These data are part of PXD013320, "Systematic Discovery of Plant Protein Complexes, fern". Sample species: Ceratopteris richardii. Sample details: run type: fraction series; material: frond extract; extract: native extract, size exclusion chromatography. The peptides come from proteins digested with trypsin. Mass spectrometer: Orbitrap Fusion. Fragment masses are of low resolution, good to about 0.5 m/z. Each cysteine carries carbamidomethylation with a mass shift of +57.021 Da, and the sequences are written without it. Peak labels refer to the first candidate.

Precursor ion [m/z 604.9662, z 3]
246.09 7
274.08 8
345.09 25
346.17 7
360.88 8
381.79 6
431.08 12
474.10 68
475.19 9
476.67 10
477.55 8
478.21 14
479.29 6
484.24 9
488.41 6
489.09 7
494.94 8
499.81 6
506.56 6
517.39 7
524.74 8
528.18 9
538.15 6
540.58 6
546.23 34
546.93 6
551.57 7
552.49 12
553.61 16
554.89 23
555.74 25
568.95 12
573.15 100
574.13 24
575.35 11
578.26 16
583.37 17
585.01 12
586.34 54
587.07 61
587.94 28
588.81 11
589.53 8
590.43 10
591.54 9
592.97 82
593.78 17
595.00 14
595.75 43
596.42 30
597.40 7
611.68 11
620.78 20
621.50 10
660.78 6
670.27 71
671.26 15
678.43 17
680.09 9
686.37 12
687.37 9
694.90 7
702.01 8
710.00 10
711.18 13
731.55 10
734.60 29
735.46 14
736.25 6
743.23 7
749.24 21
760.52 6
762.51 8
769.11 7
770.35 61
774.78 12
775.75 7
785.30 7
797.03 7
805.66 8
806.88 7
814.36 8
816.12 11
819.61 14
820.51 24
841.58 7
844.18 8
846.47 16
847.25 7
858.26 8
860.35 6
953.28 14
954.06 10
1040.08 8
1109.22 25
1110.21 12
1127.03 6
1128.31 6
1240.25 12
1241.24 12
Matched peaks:
y2	274.08
y3	345.09
y4	474.10
y5	573.15
y6	686.37
y8	860.35
y8++	431.08
b8	953.28
b11	1240.25
b11++	620.78
b14++	770.35
b12++ or y12++	670.27
y5 isotope	574.13
b11 isotope	1241.24
Peptide call: VPFMDEYASSLVEAVR
Reliability: 0.99
Modified residues: none
Mass error: +0.2 ppm
Share of listed intensity explained: 28%
Backbone bonds with an ion: 6 of 15
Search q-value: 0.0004
Organism: Ceratopteris richardii
Order not fixed by the main ion series: V1-A8, V15-R16